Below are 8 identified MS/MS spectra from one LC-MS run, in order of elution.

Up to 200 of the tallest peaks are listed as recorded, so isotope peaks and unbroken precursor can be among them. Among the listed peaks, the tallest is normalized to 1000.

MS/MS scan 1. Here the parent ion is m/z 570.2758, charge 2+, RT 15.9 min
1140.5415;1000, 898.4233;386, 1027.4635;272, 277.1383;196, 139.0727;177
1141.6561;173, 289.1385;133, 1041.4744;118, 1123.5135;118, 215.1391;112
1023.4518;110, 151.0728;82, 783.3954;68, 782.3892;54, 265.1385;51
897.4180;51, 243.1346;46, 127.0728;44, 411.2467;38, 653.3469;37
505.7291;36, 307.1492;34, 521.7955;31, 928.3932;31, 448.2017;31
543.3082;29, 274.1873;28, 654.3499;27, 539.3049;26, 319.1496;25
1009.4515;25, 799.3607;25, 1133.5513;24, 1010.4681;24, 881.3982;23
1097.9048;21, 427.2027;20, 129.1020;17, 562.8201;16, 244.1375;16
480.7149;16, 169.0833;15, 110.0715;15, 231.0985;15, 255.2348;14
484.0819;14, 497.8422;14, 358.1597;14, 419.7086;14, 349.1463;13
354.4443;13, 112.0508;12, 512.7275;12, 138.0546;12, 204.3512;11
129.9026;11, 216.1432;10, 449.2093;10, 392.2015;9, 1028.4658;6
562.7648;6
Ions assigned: 110.0715 -> immonium H | 215.1391 -> a2 | 216.1432 -> a2+i | 243.1346 -> b2 | 244.1375 -> b2+i | 274.1873 -> y2 | 358.1597 -> b3 | 411.2467 -> y3 | 539.3049 -> y4 | 653.3469 -> y5 | 654.3499 -> y5+i | 782.3892 -> y6 | 897.4180 -> y7
Interpretation: IEDENQHRV
Confidence: fairly confident
Alternatives: nothing close
Explained intensity: 12% | Bond coverage: 6 of 8 | Organism: Homo sapiens

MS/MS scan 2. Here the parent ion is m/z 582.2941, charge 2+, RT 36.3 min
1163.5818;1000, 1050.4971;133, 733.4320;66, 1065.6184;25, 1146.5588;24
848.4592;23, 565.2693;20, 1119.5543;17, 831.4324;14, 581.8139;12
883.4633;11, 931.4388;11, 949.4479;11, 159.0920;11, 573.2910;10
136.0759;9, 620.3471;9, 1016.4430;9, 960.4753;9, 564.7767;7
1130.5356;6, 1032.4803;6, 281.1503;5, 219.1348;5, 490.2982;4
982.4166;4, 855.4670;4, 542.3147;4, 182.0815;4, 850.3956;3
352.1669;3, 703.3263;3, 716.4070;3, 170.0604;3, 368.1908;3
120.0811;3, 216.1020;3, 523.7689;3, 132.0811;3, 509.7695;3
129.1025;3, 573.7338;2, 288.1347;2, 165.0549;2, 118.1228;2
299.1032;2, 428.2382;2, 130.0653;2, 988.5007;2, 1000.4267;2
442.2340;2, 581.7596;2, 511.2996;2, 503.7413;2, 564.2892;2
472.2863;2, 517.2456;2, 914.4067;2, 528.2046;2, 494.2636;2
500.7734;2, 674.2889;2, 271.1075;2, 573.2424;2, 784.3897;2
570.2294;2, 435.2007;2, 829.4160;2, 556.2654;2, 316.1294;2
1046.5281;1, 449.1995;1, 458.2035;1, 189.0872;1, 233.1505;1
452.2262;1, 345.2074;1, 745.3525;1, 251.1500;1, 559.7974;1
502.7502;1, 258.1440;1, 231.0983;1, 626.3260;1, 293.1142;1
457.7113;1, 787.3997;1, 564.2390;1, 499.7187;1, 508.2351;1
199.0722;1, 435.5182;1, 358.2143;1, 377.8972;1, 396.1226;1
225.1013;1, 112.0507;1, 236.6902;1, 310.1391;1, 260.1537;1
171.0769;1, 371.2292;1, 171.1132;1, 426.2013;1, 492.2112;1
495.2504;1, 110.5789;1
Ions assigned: 159.0920 -> immonium W | 233.1505 -> y2 | 288.1347 -> a2 | 316.1294 -> b2 | 358.2143 -> y6-H2O²⁺ | 457.7113 -> b7-NH3²⁺ | 472.2863 -> y4-H2O | 490.2982 -> y4 | 508.2351 -> b8-NH3²⁺ | 573.2910 -> precursor-H2O²⁺ | 674.2889 -> b5 | 716.4070 -> y6-NH3 | 733.4320 -> y6 | 831.4324 -> y7-NH3 | 848.4592 -> y7 | 914.4067 -> b7-NH3 | 931.4388 -> b7 | 960.4753 -> y8-NH3 | 1032.4803 -> b8 | 1163.5818 -> precursor
Interpretation: WEDSRTRTI
Confidence: fairly confident
Alternatives: nothing close
Explained intensity: 73% | Bond coverage: 5 of 8 | Organism: Homo sapiens

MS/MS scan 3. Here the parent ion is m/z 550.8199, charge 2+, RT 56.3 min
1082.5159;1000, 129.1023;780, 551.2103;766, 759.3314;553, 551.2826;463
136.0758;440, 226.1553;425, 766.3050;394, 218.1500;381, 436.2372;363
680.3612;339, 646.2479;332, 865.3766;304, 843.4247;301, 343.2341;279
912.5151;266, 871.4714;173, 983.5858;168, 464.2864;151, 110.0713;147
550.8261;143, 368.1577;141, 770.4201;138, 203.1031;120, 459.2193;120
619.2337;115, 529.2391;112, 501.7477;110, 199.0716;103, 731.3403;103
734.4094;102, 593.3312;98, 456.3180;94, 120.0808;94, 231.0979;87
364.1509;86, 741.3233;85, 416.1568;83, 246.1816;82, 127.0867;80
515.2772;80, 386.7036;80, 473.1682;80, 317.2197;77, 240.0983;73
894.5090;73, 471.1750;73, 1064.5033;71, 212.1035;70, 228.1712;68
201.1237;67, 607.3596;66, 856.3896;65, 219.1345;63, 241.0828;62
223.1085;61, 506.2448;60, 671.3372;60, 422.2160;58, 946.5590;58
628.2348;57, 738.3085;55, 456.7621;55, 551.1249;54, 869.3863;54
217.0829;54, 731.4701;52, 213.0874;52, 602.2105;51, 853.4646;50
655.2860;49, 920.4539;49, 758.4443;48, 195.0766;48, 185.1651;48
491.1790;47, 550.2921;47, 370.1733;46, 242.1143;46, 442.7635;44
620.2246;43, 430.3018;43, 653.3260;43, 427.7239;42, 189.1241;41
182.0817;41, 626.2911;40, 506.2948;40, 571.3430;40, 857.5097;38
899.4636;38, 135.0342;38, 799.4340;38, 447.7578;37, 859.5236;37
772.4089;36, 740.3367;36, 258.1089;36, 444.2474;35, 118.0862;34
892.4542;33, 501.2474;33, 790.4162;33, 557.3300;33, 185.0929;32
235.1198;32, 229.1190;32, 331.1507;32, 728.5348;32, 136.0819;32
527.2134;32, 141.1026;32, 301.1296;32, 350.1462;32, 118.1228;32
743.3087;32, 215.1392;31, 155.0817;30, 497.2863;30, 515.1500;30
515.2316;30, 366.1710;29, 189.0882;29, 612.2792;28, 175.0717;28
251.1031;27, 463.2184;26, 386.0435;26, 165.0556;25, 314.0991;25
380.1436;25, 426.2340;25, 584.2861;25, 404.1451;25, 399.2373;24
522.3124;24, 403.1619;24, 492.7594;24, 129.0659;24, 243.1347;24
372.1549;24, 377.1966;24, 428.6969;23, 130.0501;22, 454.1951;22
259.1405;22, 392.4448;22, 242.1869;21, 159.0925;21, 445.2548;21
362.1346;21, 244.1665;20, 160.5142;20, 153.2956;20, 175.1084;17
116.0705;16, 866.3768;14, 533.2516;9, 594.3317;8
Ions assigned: 127.0867 -> a2 | 155.0817 -> b2 | 189.1241 -> y2 | 242.1143 -> b3 | 370.1733 -> b4 | 430.3018 -> y4 | 447.7578 -> b9-H2O²⁺ | 456.7621 -> b9²⁺ | 497.2863 -> b10-H2O²⁺ | 506.2948 -> b10²⁺ | 522.3124 -> y10²⁺ | 653.3260 -> b7-H2O | 671.3372 -> b7 | 731.4701 -> y7 | 799.4340 -> b8 | 859.5236 -> y8 | 894.5090 -> b9-H2O | 912.5151 -> b9 | 946.5590 -> y9
Interpretation: GPSQSTIKLVA
Confidence: fairly confident
Alternatives: nothing close
Explained intensity: 7% | Bond coverage: 8 of 10 | Organism: Homo sapiens
Further peaks fit a co-eluting peptide: TEHYDIPKV/2 at m/z 551.28, with 118.0862 -> y1 | 231.0979 -> b2 | 246.1816 -> y2 | 343.2341 -> y3 | 368.1577 -> b3 | 456.3180 -> y4 | 571.3430 -> y5 | 646.2479 -> b5 | 734.4094 -> y6 | 759.3314 -> b6 | 856.3896 -> b7 | 871.4714 -> y7

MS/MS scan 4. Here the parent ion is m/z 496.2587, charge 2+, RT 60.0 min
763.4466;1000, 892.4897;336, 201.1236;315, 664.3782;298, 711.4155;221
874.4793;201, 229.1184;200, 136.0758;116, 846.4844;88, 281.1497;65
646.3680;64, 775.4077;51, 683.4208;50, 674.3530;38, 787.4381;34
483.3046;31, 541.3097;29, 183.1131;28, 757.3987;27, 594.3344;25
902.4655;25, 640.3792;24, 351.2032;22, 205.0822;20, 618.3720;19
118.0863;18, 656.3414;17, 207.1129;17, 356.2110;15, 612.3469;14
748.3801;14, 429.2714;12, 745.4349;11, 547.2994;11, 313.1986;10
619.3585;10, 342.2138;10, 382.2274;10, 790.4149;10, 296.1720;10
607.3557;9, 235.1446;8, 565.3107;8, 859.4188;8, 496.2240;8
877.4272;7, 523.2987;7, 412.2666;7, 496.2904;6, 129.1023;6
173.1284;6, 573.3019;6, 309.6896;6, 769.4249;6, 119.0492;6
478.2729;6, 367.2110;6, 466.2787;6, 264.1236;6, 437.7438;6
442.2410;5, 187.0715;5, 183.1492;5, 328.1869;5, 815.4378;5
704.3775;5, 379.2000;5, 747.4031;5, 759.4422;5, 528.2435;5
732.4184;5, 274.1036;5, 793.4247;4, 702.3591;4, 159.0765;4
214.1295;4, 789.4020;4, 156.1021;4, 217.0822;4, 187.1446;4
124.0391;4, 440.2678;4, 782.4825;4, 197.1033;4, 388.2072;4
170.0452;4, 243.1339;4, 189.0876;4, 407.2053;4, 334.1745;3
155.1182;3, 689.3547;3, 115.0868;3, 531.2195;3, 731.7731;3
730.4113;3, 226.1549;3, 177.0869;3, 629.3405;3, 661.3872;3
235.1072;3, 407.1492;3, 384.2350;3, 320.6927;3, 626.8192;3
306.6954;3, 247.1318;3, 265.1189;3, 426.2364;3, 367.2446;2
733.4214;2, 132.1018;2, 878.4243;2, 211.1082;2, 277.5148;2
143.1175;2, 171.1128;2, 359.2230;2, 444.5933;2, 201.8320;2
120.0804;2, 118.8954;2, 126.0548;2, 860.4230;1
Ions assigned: 120.0804 -> immonium F | 187.0715 -> y2-H2O | 205.0822 -> y2 | 226.1549 -> b2 | 426.2364 -> b4 | 573.3019 -> b5 | 656.3414 -> b6-H2O | 674.3530 -> b6 | 759.4422 -> a7 | 769.4249 -> b7-H2O | 787.4381 -> b7 | 902.4655 -> b8
Interpretation: KPAEFTIDA
Confidence: fairly confident
Alternatives: nothing close
Explained intensity: 4% | Bond coverage: 6 of 8 | Organism: Homo sapiens
Further peaks fit a co-eluting peptide: VEVGRVAYV/2 at m/z 496.28, with 118.0863 -> y1 | 229.1184 -> b2 | 281.1497 -> y2 | 328.1869 -> b3 | 541.3097 -> b5 | 607.3557 -> y5 | 640.3792 -> b6 | 664.3782 -> y6 | 711.4155 -> b7 | 763.4466 -> y7 | 874.4793 -> b8 | 892.4897 -> y8

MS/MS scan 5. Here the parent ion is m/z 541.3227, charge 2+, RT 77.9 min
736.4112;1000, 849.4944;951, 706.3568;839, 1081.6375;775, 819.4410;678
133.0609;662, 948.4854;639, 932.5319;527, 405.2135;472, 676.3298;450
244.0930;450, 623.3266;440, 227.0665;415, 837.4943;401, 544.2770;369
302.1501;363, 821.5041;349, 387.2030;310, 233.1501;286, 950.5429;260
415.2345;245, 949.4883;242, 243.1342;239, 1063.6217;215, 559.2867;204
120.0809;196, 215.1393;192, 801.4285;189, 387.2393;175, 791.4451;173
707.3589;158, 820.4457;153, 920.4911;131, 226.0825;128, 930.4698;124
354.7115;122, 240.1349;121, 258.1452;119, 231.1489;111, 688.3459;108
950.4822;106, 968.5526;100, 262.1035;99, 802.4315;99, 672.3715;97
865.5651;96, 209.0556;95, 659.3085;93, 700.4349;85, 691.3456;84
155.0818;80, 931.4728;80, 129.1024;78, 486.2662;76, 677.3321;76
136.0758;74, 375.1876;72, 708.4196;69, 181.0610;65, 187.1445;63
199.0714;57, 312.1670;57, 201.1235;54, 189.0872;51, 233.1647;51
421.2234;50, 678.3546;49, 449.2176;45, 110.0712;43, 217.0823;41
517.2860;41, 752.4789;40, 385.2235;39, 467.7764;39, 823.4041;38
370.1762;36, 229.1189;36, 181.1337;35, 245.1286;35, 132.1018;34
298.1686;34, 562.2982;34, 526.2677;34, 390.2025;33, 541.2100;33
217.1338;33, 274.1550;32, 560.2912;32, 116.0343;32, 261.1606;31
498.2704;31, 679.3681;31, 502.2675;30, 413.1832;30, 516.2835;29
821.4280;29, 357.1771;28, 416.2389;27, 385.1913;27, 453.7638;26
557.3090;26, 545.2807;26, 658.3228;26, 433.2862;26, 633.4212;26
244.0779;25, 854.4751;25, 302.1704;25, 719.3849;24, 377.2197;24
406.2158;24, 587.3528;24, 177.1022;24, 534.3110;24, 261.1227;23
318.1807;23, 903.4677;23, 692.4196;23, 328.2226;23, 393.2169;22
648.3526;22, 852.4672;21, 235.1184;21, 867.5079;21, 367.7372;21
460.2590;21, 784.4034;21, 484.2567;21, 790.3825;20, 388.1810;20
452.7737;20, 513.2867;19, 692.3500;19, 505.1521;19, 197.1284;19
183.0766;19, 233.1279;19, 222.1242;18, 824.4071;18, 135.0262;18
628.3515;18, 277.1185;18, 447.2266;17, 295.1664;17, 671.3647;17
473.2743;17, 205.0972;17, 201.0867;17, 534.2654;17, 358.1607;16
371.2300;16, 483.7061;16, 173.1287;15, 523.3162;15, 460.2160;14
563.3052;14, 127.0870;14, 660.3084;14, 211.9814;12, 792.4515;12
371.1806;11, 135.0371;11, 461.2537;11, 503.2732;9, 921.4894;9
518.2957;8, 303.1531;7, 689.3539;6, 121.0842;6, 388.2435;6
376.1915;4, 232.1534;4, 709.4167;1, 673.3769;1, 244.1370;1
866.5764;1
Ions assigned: 110.0712 -> immonium H | 132.1018 -> y1 | 189.0872 -> a2 | 199.0714 -> b2-H2O | 215.1393 -> y2-H2O | 217.0823 -> b2 | 233.1501 -> y2 | 302.1704 -> a3 | 312.1670 -> b5²⁺ | 328.2226 -> y3-H2O | 367.7372 -> y6-H2O²⁺ | 433.2862 -> y7²⁺ | 486.2662 -> b4 | 623.3266 -> b5 | 708.4196 -> a6 | 709.4167 -> a6+i | 719.3849 -> b6-NH3 | 736.4112 -> b6 | 752.4789 -> y6 | 821.5041 -> a7 | 849.4944 -> b7 | 865.5651 -> y7 | 932.5319 -> b8-H2O | 950.5429 -> b8 | 1081.6375 -> precursor
Interpretation: SEIRHLLTL
Confidence: confident
Alternatives: nothing close
Explained intensity: 30% | Bond coverage: 7 of 8 | Organism: Homo sapiens
Further peaks fit a co-eluting peptide: KEFPGFLEN/2 at m/z 540.77, with 133.0609 -> y1 | 258.1452 -> b2 | 262.1035 -> y2 | 375.1876 -> y3 | 405.2135 -> b3 | 502.2675 -> b4 | 559.2867 -> b5 | 676.3298 -> y6 | 706.3568 -> b6 | 819.4410 -> b7 | 823.4041 -> y7 | 948.4854 -> b8

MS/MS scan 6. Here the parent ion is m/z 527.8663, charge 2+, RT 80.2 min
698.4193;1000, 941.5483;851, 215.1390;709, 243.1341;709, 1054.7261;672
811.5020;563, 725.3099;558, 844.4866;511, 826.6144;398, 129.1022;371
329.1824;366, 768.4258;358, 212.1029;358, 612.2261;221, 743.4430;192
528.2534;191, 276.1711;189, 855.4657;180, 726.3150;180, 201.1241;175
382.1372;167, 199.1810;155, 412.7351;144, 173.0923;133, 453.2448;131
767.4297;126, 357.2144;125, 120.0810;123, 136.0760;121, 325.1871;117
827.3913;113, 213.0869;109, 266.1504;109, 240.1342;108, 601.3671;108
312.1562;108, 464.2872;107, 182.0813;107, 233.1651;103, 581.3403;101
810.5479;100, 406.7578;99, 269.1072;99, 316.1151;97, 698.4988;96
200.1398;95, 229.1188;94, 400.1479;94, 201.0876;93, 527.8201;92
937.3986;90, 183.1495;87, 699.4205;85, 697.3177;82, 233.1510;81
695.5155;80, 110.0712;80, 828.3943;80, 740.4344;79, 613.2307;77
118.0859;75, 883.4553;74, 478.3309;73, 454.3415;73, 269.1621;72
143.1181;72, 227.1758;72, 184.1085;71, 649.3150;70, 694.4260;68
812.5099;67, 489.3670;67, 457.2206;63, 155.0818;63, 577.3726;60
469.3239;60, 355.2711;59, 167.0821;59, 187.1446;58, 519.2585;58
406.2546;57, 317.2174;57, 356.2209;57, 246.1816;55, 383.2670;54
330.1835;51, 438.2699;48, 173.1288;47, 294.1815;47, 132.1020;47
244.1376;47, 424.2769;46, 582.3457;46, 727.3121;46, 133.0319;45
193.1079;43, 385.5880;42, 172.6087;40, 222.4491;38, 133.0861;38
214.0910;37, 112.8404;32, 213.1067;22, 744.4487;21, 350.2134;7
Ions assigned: 132.1020 -> y1 | 201.1241 -> a2 | 227.1758 -> y2-H2O | 229.1188 -> b2 | 357.2144 -> b3 | 438.2699 -> b4-H2O | 469.3239 -> y8-H2O²⁺ | 478.3309 -> y8²⁺ | 810.5479 -> b7 | 826.6144 -> y7 | 1054.7261 -> precursor
Interpretation: VEKVIKILI
Confidence: fairly confident
Alternatives: nothing close
Explained intensity: 12% | Bond coverage: 5 of 8 | Organism: Homo sapiens
Further peaks fit a co-eluting peptide: AEDYIFKAV/2 at m/z 528.27, with 118.0859 -> y1 | 201.0876 -> b2 | 316.1151 -> b3 | 317.2174 -> y3 | 464.2872 -> y4 | 577.3726 -> y5 | 740.4344 -> y6 | 855.4657 -> y7

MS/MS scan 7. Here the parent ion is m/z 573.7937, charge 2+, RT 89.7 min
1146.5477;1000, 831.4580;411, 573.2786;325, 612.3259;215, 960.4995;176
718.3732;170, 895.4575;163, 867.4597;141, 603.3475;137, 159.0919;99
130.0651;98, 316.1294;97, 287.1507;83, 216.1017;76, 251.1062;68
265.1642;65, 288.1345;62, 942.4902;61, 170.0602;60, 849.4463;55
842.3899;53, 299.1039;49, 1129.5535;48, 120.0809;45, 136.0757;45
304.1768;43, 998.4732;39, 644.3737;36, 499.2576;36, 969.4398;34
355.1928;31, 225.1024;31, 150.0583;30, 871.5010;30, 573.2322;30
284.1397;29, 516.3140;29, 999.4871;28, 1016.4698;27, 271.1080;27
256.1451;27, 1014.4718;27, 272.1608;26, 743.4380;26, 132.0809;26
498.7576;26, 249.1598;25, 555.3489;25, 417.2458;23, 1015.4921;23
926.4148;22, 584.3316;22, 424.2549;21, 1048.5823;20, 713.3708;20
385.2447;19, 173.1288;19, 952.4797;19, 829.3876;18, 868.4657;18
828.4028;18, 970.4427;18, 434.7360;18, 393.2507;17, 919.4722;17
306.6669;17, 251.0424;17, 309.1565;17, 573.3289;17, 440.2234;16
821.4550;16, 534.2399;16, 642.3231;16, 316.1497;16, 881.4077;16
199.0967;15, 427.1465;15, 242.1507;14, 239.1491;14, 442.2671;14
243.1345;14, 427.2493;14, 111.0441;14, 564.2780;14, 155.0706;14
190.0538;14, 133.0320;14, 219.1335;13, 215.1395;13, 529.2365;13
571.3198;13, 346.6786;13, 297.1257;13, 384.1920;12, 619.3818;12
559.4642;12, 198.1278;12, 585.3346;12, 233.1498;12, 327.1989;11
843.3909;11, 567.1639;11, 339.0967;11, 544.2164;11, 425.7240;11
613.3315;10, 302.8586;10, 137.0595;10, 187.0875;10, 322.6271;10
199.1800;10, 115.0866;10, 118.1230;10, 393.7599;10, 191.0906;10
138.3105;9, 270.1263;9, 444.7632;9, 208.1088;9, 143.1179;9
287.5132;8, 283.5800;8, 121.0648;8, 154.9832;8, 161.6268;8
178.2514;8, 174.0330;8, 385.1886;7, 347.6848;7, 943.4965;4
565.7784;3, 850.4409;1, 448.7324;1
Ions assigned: 159.0919 -> immonium W | 243.1345 -> y2-H2O | 288.1345 -> a2 | 316.1294 -> b2 | 316.1497 -> LDS internal | 417.2458 -> y3 | 516.3140 -> y4 | 603.3475 -> y5 | 718.3732 -> y6 | 831.4580 -> y7 | 942.4902 -> y8-H2O | 943.4965 -> y8-H2O+i | 960.4995 -> y8 | 1015.4921 -> b8
Interpretation: WELDSVREI
Confidence: confident
Alternatives: nothing close
Explained intensity: 24% | Bond coverage: 7 of 8 | Organism: Homo sapiens
Further peaks fit a co-eluting peptide: FRPPNPWTM/2 at m/z 573.28, with 150.0583 -> y1 | 251.1062 -> y2 | 304.1768 -> b2 | 534.2399 -> y4 | 612.3259 -> b5 | 842.3899 -> y7 | 895.4575 -> b7

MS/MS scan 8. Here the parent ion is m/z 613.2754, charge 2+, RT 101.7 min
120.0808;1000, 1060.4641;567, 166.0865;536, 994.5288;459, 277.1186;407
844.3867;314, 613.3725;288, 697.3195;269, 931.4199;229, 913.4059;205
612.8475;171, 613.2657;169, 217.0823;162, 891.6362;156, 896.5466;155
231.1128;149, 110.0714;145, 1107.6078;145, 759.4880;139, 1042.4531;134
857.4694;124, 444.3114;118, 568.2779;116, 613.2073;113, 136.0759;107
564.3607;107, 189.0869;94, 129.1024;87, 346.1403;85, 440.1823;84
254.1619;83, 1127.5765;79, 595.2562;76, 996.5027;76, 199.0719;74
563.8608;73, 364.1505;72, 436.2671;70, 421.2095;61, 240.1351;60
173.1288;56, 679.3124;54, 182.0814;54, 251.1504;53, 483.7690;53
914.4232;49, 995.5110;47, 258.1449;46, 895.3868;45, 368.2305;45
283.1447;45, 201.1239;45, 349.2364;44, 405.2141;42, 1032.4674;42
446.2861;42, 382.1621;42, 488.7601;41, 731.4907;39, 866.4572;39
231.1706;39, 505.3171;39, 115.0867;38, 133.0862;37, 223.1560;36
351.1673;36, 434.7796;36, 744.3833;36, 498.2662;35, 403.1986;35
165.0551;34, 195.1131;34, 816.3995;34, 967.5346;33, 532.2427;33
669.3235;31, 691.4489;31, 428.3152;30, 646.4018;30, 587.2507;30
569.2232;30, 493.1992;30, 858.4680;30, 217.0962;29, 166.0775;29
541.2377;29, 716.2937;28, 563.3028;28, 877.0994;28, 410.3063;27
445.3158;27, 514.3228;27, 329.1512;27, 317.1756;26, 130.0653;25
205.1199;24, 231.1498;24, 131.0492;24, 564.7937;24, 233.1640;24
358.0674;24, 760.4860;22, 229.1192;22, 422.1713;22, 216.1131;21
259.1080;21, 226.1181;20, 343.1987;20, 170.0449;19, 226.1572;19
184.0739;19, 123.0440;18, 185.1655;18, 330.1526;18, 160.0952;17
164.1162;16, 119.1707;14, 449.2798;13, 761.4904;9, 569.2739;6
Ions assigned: 120.0808 -> immonium F | 136.0759 -> immonium Y | 166.0865 -> y1 | 189.0869 -> SE-CO internal | 199.0719 -> SE-H2O internal | 217.0823 -> SE internal | 240.1351 -> b2-H2O | 258.1449 -> b2 | 277.1186 -> y2-H2O | 364.1505 -> y3-H2O | 382.1621 -> y3 | 403.1986 -> b3-H2O | 421.2095 -> b3 | 422.1713 -> EYF-H2O internal | 440.1823 -> EYF internal | 568.2779 -> b4 | 569.2232 -> EYFE internal | 587.2507 -> YFEF internal | 669.3235 -> a5 | 679.3124 -> b5-H2O | 697.3195 -> b5 | 816.3995 -> a6 | 844.3867 -> b6 | 913.4059 -> b7-H2O | 931.4199 -> b7 | 1032.4674 -> a8 | 1042.4531 -> b8-H2O | 1060.4641 -> b8
Interpretation: KEYFEFSEF
Confidence: confident
Alternatives: nothing close
Explained intensity: 48% | Bond coverage: 7 of 8 | Organism: Homo sapiens

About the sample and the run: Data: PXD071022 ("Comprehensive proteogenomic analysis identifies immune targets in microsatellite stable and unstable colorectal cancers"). The sample under study is from Homo sapiens. Enzyme field: none; sample not digested. Source instrument: Orbitrap Ascend.